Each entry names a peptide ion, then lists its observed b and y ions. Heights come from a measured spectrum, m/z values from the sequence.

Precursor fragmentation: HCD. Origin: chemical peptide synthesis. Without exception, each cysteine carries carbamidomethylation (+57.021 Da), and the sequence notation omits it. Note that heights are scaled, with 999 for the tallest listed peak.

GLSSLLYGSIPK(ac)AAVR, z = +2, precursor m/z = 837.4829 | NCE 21
175.119 40 y_1
274.187 30 y_2
345.177 20 b_4
345.224 60 y_3
416.262 50 y_4
458.261 140 b_5
571.345 230 b_6
586.367 10 y_5
608.856 20 y_11²⁺
665.398 10 y_12²⁺
683.420 999 y_6
708.914 20 y_13²⁺
734.408 250 b_7
752.430 30 y_14²⁺
791.430 90 b_8
796.504 160 y_7
878.462 80 b_9
883.536 200 y_8
940.557 769 y_9
991.546 140 b_10
1103.621 689 y_10
1216.705 290 y_11
1258.704 20 b_12
1329.789 40 y_12
1400.778 20 b_14
1499.847 10 b_15

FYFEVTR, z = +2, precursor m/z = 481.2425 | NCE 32
175.119 80 y_1
276.167 30 y_2
311.139 100 b_2
326.177 10 y_5²⁺
375.235 130 y_3
504.278 220 y_4
651.346 999 y_5
814.409 200 y_6

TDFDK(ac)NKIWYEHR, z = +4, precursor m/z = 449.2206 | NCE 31
156.593 50 y_2²⁺
175.119 320 y_1
217.082 240 b_2
302.646 50 y_4²⁺
312.178 589 y_2
395.685 110 y_5²⁺
439.235 40 y_9³⁺
441.220 430 y_3
452.227 30 y_6²⁺
477.577 70 y_10³⁺
516.275 60 y_7²⁺
526.600 90 y_11³⁺
573.296 120 y_8²⁺
604.284 789 y_4
658.349 270 y_9²⁺
715.862 509 y_10²⁺
790.363 999 y_5
903.447 390 y_6
1004.505 20 b_8
1031.542 50 y_7
1145.585 20 y_8

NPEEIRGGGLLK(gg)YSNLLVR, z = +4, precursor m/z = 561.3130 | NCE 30
175.119 250 y_1
194.139 20 y_3²⁺
212.103 110 b_2
250.681 30 y_4²⁺
274.187 310 y_2
341.146 40 b_3
351.219 40 y_6²⁺
387.271 739 y_3
432.751 80 y_7²⁺
500.355 420 y_4
512.265 100 b_10²⁺
553.819 270 y_8²⁺
553.993 70 y_14³⁺
568.807 80 b_11²⁺
591.688 40 y_15³⁺
610.362 170 y_9²⁺
614.398 519 y_5
677.716 80 y_17³⁺
701.430 999 y_6
710.067 140 y_18³⁺
752.436 110 y_13²⁺
864.494 799 y_7
1023.522 100 b_10
1106.632 50 y_8
1136.606 40 b_11

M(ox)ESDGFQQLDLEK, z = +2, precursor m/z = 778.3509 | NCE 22
147.113 220 y_1
276.155 180 y_2
277.085 659 b_2
364.117 170 b_3
389.239 240 y_3
479.144 250 b_4
504.266 410 y_4
536.166 110 b_5
617.350 260 y_5
640.312 60 y_11²⁺
683.234 190 b_6
745.409 370 y_6
811.293 140 b_7
873.468 430 y_7
939.351 120 b_8
1020.536 160 y_8
1052.435 190 b_9
1077.557 420 y_9
1167.462 110 b_10
1192.584 390 y_10
1279.616 999 y_11
1408.659 70 y_12
1409.589 130 b_12

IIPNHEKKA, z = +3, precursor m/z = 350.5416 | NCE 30
218.150 250 y_2
227.175 140 b_2
306.677 90 y_5²⁺
346.245 170 y_3
363.698 200 y_6²⁺
412.225 999 y_7²⁺
468.767 40 y_8²⁺
475.287 100 y_4
612.346 270 y_5
726.389 180 y_6
823.442 30 y_7

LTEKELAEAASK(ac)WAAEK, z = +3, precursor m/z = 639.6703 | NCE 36
147.113 360 y_1
215.139 300 b_2
276.155 230 y_2
344.182 20 b_3
347.193 529 y_3
387.711 40 y_6²⁺
418.230 579 y_4
431.227 80 y_7²⁺
457.745 160 b_8²⁺
466.745 20 y_8²⁺
472.277 40 b_4
493.264 80 b_9²⁺
601.319 250 b_5
604.309 999 y_5
714.403 240 b_6
774.414 320 y_6
785.440 370 b_7
861.446 759 y_7
914.483 430 b_8
932.484 440 y_8
985.520 260 b_9
1003.521 210 y_9
1056.557 80 b_10
1132.563 90 y_10
1203.600 30 y_11
1316.684 20 y_12

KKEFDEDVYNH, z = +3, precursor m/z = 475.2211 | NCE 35
129.102 150 b_2²⁺
156.077 999 y_1
257.197 50 b_2
266.629 50 y_4²⁺
270.120 440 y_2
324.671 70 b_5²⁺
386.240 40 b_3
389.193 10 b_6²⁺
433.183 599 y_3
446.706 130 b_7²⁺
532.251 200 y_4
533.308 40 b_4
647.278 160 y_5
648.335 60 b_5
776.321 30 y_6
777.378 30 b_6
892.405 100 b_7
991.473 20 b_8

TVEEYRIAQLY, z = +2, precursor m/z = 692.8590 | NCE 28
182.081 571 y_1
201.123 547 b_2
295.165 404 y_2
330.166 95 b_3
423.224 48 y_3
459.209 24 b_4
463.758 48 y_7²⁺
481.751 48 b_8²⁺
545.780 214 b_9²⁺
602.322 143 b_10²⁺
763.446 119 y_6
778.373 95 b_6
891.457 214 b_7
926.509 309 y_7
962.494 333 b_8
1055.552 214 y_8
1090.553 904 b_9
1184.595 999 y_9
1203.637 190 b_10

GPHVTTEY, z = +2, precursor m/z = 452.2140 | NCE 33
155.081 20 b_2
182.081 999 y_1
292.140 290 b_3
297.156 20 b_6²⁺
375.177 50 y_6²⁺
391.209 200 b_4
492.257 150 b_5
593.304 120 b_6
722.347 130 b_7

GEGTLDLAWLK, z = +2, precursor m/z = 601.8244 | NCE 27
147.113 200 y_1
187.071 699 b_2
244.093 170 b_3
260.197 230 y_2
345.140 210 b_4
429.758 60 y_7²⁺
446.276 270 y_3
458.225 70 b_5
480.282 20 y_8²⁺
508.792 30 y_9²⁺
517.313 280 y_4
573.251 40 b_6
630.397 290 y_5
686.336 30 b_7
745.424 839 y_6
757.373 60 b_8
858.508 759 y_7
943.452 20 b_9
959.556 190 y_8
1016.578 999 y_9
1056.536 20 b_10

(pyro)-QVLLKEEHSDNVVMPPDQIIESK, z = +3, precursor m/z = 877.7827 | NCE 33
147.113 60 y_1
234.145 160 y_2
324.192 220 b_3
363.187 50 y_3
437.276 80 b_4
465.251 70 y_8²⁺
476.271 120 y_4
480.761 80 b_8²⁺
513.777 450 y_9²⁺
581.791 280 b_10²⁺
589.356 50 y_5
638.812 869 b_11²⁺
688.346 440 b_12²⁺
694.413 60 b_6
717.414 70 y_6
737.880 30 b_13²⁺
823.456 60 b_7
832.441 40 y_7
929.494 270 y_8
960.515 90 b_8
1026.547 999 y_9
1047.547 20 b_9
1157.587 200 y_10
1162.574 30 b_10
1256.656 60 y_11
1276.617 60 b_11
1375.685 80 b_12
1474.754 60 b_13
1605.794 40 b_14

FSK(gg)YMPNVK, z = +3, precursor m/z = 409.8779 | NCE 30
147.113 140 y_1
229.142 110 y_4²⁺
235.108 90 b_2
246.181 130 y_2
360.224 120 y_3
457.277 999 y_4
477.246 30 b_3
588.317 130 y_5
640.309 60 b_4
751.381 130 y_6